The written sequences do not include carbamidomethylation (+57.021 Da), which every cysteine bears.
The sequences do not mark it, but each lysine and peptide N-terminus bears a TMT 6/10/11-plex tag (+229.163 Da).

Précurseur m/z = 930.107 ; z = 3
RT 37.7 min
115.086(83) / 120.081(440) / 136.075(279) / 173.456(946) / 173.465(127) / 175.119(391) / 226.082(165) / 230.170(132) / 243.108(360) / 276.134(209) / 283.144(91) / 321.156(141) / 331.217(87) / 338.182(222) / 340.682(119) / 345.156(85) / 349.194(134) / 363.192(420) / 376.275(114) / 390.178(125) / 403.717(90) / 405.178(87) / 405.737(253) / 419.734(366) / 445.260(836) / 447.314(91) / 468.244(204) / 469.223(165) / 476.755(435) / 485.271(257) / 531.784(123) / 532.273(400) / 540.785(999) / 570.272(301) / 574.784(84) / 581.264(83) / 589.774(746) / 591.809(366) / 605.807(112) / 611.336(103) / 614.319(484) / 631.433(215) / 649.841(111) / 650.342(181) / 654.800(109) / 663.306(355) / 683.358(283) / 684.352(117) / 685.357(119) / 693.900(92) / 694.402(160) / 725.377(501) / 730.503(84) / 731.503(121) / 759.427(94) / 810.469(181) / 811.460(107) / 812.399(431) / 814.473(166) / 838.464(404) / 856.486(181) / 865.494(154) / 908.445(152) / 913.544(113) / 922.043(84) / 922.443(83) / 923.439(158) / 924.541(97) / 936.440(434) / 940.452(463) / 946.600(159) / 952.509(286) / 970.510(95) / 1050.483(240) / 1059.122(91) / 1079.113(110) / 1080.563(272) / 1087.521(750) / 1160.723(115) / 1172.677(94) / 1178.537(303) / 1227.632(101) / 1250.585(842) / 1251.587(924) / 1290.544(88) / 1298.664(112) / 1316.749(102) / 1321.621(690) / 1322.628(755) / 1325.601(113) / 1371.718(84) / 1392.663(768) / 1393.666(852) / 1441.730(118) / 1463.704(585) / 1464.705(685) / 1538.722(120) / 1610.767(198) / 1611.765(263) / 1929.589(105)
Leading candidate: TNPS(+79.97)NINQFAAAYFQELTMYR (0.98)
Modified residues: phosphorylation on S4
Monoisotopic mass: 2787.2931 Da
Matched intensity: 58%
Bond coverage: 17 of 20
From protein: Calcium-binding tyrosine phosphorylation-regulated protein (CABYR, O75952)
Protein's organism: Homo sapiens
Observed mass: 2787.299 Da
Residues whose order the peaks leave open: P3-I6
Peak annotations:
ion	m/z
F immonium	120.081
Y immonium	136.075
y1	175.119
tag ion	230.170
int(NQ)	243.108
int(QF)	276.134
y2-NH3	321.156
b1	331.217
y2	338.182
int(NQF)	390.178
int(FQE)	405.178
b2	445.260
y3	469.223
y4	570.272
b4-H3PO4	611.336
y5	683.358
b5-H3PO4	725.377
y6	812.399
b6-H3PO4	838.464
a6	908.445
y7-H2O	922.443
y7-NH3	923.439
b6	936.440
y7	940.452
b7-H3PO4	952.509
b7	1050.483
b8-H3PO4	1080.563
y8	1087.521
b8	1178.537
b9-H3PO4	1227.632
y9	1250.585
y9 13C	1251.587
b10-H3PO4	1298.664
y10	1321.621
y10 13C	1322.628
b9	1325.601
y11	1392.663
y11 13C	1393.666
y12	1463.704
y12 13C	1464.705
b12	1538.722
y13	1610.767
y13 13C	1611.765

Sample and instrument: Species: Homo sapiens. The sample: material: sperm from semen; clinical group: normal. The sample was digested using trypsin. These are HCD spectra acquired on Orbitrap Fusion.